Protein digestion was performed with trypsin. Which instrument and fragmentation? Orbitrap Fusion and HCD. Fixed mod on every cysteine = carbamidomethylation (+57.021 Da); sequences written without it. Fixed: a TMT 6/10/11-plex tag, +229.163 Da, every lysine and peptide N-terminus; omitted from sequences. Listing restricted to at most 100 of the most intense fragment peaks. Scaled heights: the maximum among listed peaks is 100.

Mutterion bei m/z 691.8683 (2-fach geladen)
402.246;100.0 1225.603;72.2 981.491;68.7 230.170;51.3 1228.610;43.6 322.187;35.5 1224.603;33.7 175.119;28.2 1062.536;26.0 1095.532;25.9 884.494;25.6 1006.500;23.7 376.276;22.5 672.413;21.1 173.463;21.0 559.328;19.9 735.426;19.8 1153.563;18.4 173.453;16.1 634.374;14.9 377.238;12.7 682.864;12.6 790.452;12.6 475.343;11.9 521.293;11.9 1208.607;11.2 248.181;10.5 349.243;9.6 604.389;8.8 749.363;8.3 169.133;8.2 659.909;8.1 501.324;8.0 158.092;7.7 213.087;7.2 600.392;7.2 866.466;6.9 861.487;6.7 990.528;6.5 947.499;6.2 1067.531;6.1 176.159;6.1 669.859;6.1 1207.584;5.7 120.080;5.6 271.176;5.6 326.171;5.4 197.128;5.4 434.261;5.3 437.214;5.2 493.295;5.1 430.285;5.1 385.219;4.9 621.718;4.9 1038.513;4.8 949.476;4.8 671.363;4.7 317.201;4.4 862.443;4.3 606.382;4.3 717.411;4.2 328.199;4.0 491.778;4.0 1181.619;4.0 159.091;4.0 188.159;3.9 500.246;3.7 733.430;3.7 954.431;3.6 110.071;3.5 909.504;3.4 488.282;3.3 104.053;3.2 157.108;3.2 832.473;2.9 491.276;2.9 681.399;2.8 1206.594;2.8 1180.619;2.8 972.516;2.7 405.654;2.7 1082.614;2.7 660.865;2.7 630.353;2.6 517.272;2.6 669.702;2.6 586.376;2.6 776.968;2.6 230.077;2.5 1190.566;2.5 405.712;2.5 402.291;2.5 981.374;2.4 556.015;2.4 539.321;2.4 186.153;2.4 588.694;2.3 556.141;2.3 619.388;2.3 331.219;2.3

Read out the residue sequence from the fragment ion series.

The precursor m/z of 691.8683 at charge 2+ translates to a neutral mass of 1381.722 Da.

From the C-terminus, the y series, with water plus one proton (19.018) as its origin:
y1 175.119: +156.101 = R
y? 402.246: +227.127 = possibly A + R, or L/I + N, or Q + V
y? 517.272: +115.026 = D
y? 749.363: +232.091 = possibly M + T
y? 862.443: +113.080 = L/I
y? 949.476: +87.033 = S
y? 1006.500: +57.024 = G
Delta (MH+ - last y): 376.23 = F with the terminal +229.16

b ions, from the N-terminus, starting at a proton (1.007):
b1 377.238: +376.231 = F with the terminal +229.16
b2 434.261: +57.023 = G
b3 521.293: +87.032 = S
b4 634.374: +113.081 = L/I
b5 735.426: +101.052 = T
b6 866.466: +131.040 = M
b7 981.491: +115.025 = D
b8 1038.513: +57.022 = G
b9 1095.532: +57.019 = G
b10 1208.607: +113.075 = L/I
Delta (MH+ - H2O - last b): 156.11 = R

FGSLTMDGGLR, calculated mass 1381.723 Da, is the peptide that was matched. The masses do not tell L from I, so that choice is not read from the ladders.

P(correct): 99%
Peak assignments: 104.053 [imm(M)]; 120.080 [imm(F)]; 157.108 [y1-H2O]; 158.092 [y1-NH3]; 175.119 [y1]; 230.077 [int(DGG)]; 230.170 [cleaved tag]; 271.176 [y2-NH3]; 328.199 [y3-NH3]; 349.243 [a1]; 377.238 [b1]; 385.219 [y4-NH3]; 402.246 [y4]; 434.261 [b2]; 493.295 [a3]; 500.246 [y5-NH3]; 517.272 [y5]; 521.293 [b3]; 606.382 [a4]; 634.374 [b4]; 682.864 [parent-H2O²⁺]; 717.411 [b5-H2O]; 735.426 [b5]; 749.363 [y7]; 862.443 [y8]; 866.466 [b6]; 949.476 [y9]; 981.491 [b7]; 1006.500 [y10]; 1038.513 [b8]; 1095.532 [b9]; 1180.619 [a10]; 1181.619 [a10+i]; 1208.607 [b10]
Looks chimeric with: TVEIPDPVEAGEEVK [z=3] - 376.276 [y1]; 430.285 [b2]; 475.343 [y2]; 559.328 [b3]; 604.389 [y3]; 672.413 [b4]; 733.430 [y4]; 790.452 [y5]; 861.487 [y6]; 884.494 [b6]; 990.528 [y7]